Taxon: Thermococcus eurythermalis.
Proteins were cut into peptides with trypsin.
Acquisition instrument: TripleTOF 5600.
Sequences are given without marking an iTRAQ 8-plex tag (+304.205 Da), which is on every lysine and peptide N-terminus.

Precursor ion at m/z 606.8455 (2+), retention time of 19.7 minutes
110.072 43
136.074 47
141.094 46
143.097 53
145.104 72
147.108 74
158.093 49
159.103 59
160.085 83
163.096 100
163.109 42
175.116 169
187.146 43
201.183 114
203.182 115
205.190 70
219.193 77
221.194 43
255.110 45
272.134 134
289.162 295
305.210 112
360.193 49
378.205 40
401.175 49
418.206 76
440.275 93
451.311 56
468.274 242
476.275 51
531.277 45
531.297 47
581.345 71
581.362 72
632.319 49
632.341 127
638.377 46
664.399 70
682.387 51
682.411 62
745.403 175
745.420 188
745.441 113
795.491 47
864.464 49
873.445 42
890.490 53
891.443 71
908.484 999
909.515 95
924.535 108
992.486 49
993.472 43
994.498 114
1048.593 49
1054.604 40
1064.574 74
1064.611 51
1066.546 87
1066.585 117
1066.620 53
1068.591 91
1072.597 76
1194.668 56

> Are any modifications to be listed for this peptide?
No modifications to list.

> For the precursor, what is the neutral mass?
Applying (m/z − 1.00728) × 2 yields 1211.676 Da.

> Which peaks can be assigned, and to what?
175.116 -> y1 +R, 289.162 -> y2 +N, 418.206 -> y3 +E, 531.297 -> y4 +I, 632.341 -> y5 +T, 745.420 -> y6 +L, 468.274 -> b1 +Y, 581.362 -> b2 +L, 682.411 -> b3 +T, 795.491 -> b4 +I, 924.535 -> b5 +E, 158.093 -> y1-NH3, 272.134 -> y2-NH3, 401.175 -> y3-NH3, 664.399 -> b3-H2O, 440.275 -> a1, 136.074 -> immonium Y, 305.210 -> whole tag

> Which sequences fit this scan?
YLTIENR
Confidence: near certain, 99%